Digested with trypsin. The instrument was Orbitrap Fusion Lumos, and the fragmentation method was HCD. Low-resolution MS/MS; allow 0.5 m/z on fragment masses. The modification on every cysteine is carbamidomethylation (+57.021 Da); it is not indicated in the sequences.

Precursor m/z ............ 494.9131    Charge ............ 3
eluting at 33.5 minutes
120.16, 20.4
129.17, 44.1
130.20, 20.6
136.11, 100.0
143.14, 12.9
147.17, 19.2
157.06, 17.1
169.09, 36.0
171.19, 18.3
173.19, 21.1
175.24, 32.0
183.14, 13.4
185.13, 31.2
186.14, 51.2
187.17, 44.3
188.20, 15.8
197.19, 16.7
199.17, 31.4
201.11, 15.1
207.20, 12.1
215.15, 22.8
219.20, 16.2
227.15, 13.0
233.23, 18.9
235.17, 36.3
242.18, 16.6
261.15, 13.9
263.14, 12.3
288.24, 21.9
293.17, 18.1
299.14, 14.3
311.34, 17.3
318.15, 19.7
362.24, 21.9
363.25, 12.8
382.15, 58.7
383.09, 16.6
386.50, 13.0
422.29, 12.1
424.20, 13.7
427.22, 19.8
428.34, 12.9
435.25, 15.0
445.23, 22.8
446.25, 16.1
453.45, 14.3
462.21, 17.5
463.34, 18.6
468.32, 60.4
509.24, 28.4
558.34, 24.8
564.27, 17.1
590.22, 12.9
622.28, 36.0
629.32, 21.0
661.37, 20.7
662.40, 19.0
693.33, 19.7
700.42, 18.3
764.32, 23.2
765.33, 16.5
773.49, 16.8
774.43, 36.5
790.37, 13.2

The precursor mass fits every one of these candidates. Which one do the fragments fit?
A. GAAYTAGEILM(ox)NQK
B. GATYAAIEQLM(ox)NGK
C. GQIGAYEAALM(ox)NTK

C.

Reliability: 0.99
Peaks accounted for: 129.17 (y1-H2O), 136.11 (Y immonium), 147.17 (y1), 169.09 (b2-NH3), 186.14 (b2), 299.14 (b3), 362.24 (y3), 427.22 (b5), 509.24 (y4), 564.27 (y10(2+)), 590.22 (b6), 622.28 (y5), 693.33 (y6), 764.32 (y7), 790.37 (b8)